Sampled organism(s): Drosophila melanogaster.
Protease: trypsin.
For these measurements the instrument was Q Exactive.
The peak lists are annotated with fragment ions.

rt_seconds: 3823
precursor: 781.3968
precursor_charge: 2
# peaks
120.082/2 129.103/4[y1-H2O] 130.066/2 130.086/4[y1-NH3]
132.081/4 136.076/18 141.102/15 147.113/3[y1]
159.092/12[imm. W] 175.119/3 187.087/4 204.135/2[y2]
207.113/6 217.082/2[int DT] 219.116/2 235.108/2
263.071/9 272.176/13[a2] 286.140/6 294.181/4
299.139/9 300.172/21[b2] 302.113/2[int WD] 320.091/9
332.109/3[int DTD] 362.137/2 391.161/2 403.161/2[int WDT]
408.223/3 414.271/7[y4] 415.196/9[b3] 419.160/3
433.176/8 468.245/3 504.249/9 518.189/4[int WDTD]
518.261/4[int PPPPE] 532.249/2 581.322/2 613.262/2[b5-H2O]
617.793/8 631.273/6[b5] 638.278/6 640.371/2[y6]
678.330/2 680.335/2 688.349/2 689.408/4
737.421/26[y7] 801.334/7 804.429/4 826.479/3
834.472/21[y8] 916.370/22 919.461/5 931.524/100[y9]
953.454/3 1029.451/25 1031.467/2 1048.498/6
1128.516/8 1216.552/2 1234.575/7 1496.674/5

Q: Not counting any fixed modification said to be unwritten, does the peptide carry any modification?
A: Negative.

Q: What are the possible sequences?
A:
1. LWDTDPPPPEPLGK	0.99
Probable co-eluting peptide: LGDM[Oxidation]VIDYDDNFK [z=2] - b3 286.140, y2 294.181, y3 408.223, b4 433.176, y5 638.278, y7 916.370, y8 1029.451, y9 1128.516